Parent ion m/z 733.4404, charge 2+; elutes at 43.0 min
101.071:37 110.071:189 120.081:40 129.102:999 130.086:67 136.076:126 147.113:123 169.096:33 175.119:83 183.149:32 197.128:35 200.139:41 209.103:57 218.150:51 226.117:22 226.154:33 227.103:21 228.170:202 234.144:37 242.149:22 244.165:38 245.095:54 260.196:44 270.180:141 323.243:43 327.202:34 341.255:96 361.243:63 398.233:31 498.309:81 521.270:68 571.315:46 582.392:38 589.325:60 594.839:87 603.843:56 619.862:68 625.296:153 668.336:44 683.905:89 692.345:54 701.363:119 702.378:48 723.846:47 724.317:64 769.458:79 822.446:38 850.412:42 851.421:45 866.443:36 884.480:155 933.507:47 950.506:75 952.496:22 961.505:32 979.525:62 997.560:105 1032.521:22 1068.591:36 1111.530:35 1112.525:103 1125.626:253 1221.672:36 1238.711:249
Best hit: VKLGALDATVHTIK [high]
Modifications: none
Chemical formula: C66H116N18O19
Mass error: -0.1 ppm
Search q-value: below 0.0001
Protein's organism: Nasonia vitripennis
Measured neutral mass: 1464.866 Da
Residues whose order the peaks leave open: A8-V10
Fragment assignments:
101.071 37 none
110.071 189 immonium H
120.081 40 none
129.102 999 y1-H2O
130.086 67 y1-NH3
136.076 126 none
147.113 123 y1
169.096 33 none
175.119 83 none
183.149 32 none
197.128 35 none
200.139 41 none
209.103 57 none
218.150 51 none
226.117 22 none
226.154 33 none
227.103 21 none
228.170 202 b2
234.144 37 none
242.149 22 int(LGA)
244.165 38 none
245.095 54 none
260.196 44 y2
270.180 141 none
323.243 43 b3-H2O
327.202 34 none
341.255 96 b3
361.243 63 y3
398.233 31 none
498.309 81 y4
521.270 68 none
571.315 46 none
582.392 38 b6
589.325 60 none
594.839 87 b12-H2O++
603.843 56 b12++
619.862 68 y12++
625.296 153 none
668.336 44 none
683.905 89 y13++
692.345 54 none
701.363 119 none
702.378 48 none
723.846 47 none
724.317 64 none
769.458 79 y7
822.446 38 none
850.412 42 none
851.421 45 none
866.443 36 none
884.480 155 y8
933.507 47 none
950.506 75 none
952.496 22 none
961.505 32 none
979.525 62 none
997.560 105 y9
1032.521 22 none
1068.591 36 y10
1111.530 35 none
1112.525 103 none
1125.626 253 y11
1221.672 36 y12-NH3
1238.711 249 y12

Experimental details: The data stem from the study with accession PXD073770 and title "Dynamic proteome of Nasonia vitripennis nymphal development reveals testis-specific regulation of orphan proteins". Derived from Nasonia vitripennis. Digest: trypsin. What were the spectra measured on? Q Exactive HF.